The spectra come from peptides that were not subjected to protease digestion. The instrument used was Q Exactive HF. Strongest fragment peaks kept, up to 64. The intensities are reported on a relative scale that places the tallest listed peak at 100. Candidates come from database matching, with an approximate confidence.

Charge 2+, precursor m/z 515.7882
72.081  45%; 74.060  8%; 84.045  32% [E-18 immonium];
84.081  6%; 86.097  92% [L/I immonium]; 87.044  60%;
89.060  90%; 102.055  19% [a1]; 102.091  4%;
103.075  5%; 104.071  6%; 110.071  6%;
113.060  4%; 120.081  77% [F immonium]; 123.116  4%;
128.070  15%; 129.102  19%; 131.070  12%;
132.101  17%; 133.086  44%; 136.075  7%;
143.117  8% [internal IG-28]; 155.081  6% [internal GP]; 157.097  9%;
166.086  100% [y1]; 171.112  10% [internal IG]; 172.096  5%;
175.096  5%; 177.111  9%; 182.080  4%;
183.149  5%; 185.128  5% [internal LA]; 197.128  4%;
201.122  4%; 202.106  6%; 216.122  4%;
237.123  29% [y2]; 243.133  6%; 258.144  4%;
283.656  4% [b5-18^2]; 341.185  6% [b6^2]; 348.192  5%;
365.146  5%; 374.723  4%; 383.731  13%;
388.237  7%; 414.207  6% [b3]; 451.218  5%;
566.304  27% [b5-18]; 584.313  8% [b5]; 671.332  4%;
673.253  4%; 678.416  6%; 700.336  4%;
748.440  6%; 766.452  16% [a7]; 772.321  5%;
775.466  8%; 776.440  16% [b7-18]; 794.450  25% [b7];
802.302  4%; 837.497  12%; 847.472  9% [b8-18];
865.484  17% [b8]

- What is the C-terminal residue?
  Phenylalanine, F.

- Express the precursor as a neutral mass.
  The value is 1029.562 Da, the product of (m/z − 1.00728) and 2.

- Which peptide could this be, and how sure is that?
  EQRIGPLAF
Match confidence: firm, 99%